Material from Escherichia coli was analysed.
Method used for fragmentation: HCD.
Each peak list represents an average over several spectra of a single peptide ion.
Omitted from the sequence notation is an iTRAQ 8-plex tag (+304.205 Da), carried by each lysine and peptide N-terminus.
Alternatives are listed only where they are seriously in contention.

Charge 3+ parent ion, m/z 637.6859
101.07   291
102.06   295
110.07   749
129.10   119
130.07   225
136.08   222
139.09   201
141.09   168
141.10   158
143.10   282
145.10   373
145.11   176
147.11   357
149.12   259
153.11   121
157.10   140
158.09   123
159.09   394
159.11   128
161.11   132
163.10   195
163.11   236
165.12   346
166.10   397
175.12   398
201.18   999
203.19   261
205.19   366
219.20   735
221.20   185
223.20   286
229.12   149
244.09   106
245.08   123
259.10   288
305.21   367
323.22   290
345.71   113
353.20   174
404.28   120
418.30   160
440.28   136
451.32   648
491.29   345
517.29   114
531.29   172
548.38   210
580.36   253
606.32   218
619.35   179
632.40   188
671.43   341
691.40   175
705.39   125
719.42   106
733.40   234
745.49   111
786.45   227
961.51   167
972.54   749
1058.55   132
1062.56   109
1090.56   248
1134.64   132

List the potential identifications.
WQNLDELQEK, 99%

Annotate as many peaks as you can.
immonium Q (101.07), immonium E (102.06), immonium W (159.09), cleaved tag (305.21), y3-H2O++ (345.71), y1 (451.32), b1 (491.29), y2 (580.36), b2 (619.35), y3-NH3 (691.40), b3 (733.40), b5 (961.51), a6 (1062.56), b6 (1090.56)

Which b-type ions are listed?
b1, b2, b3, b5 and b6.

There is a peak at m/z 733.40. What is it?
The signal at m/z 733.40 is annotated b3: the first 3 residues (WQN), charge 1+.

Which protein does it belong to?
Glycerol kinase (glpK, P0A6F3), residues 455 to 464.

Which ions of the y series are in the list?
y1 and y2.